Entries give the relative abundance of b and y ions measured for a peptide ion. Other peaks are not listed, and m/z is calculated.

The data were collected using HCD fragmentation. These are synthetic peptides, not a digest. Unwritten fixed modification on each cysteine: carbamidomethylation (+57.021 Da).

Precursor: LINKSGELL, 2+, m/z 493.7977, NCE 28
132.102:234 [y1+]
227.175:225 [b2+]
245.186:114 [y2+]
341.218:29 [b3+]
371.708:40 [b7++]
428.250:16 [b8++]
437.256:23 [y8++]
469.313:19 [b4+]
518.282:29 [y5+]
556.345:12 [b5+]
613.367:13 [b6+]
646.377:82 [y6+]
742.409:415 [b7+]
760.420:999 [y7+]
855.493:187 [b8+]
873.504:151 [y8+]

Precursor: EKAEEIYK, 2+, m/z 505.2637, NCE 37
147.113:657 [y1+]
258.145:81 [b2+]
310.176:999 [y2+]
329.182:95 [b3+]
423.260:221 [y3+]
440.742:89 [y7++]
458.225:44 [b4+]
552.303:126 [y4+]
587.267:51 [b5+]
681.345:148 [y5+]
700.351:39 [b6+]
752.383:471 [y6+]
880.477:22 [y7+]

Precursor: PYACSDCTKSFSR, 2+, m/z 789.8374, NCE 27
261.123:374 [b2+]
332.160:250 [b3+]
496.251:280 [y4+]
659.779:999 [y11++]
741.311:657 [y12++]
885.425:229 [y7+]
1000.452:166 [y8+]
1083.423:219 [b9+]
1087.484:309 [y9+]
1247.514:356 [y10+]
1318.551:506 [y11+]
1481.615:181 [y12+]

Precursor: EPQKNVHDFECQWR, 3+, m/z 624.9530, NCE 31
175.119:157 [y1+]
227.103:18 [b2+]
325.147:20 [y4++]
361.198:117 [y2+]
489.257:134 [y3+]
589.246:638 [y8++]
638.780:174 [y9++]
649.287:535 [y4+]
695.802:331 [y10++]
759.849:425 [y11++]
778.330:501 [y5+]
823.878:159 [y12++]
872.405:20 [y13++]
925.398:804 [y6+]
1040.425:999 [y7+]
1177.484:101 [y8+]